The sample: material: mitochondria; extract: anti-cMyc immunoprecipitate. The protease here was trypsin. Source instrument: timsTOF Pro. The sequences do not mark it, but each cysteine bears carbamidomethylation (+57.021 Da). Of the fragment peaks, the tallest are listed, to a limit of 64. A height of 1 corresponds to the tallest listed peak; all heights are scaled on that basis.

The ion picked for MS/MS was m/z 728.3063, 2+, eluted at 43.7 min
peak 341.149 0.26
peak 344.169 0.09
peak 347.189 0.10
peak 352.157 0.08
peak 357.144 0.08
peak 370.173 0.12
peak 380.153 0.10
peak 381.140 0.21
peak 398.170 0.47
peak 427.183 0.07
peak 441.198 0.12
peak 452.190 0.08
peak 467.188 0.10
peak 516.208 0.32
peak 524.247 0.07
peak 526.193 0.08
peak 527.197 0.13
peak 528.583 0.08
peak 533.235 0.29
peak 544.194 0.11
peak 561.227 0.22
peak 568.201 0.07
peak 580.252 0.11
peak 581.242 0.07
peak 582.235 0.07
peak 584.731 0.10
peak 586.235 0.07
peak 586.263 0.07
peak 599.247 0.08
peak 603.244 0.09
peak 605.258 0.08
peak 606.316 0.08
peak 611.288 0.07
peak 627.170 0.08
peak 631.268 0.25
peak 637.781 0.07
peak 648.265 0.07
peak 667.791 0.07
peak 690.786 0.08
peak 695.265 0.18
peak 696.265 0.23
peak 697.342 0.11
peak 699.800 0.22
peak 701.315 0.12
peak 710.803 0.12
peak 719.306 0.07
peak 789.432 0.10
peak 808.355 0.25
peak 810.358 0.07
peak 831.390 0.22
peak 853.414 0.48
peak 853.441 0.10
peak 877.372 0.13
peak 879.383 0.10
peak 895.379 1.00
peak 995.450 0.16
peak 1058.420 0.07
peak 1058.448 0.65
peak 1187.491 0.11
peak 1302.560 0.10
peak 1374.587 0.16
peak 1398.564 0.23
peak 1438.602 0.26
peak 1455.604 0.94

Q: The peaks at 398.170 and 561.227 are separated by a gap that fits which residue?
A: It works out to 163.057, which fits tyrosine (Y) (residue mass 163.063).

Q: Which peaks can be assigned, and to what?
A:
  341.149 int(PNE)
  370.173 a4
  380.153 b4-H2O
  381.140 b4-NH3
  398.170 b4
  533.235 a5
  544.194 b5-NH3
  561.227 b5
  631.268 y5-CH4SO
  648.265 b6
  690.786 y11-H2O(2+)
  695.265 y5
  699.800 y11(2+)
  719.306 parent-H2O(2+)
  808.355 y6
  831.390 y7-CH4SO
  877.372 y7-H2O
  895.379 y7
  1058.448 y8
  1187.491 y9
  1398.564 y11
  1455.604 parent

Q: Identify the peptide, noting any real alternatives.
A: GPNEYSLDEM(ox)ER
Probability correct: 99%

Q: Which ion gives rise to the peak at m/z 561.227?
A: The peak at m/z 561.227 belongs to b5, i.e. the first 5 residues (GPNEY), charge 1+.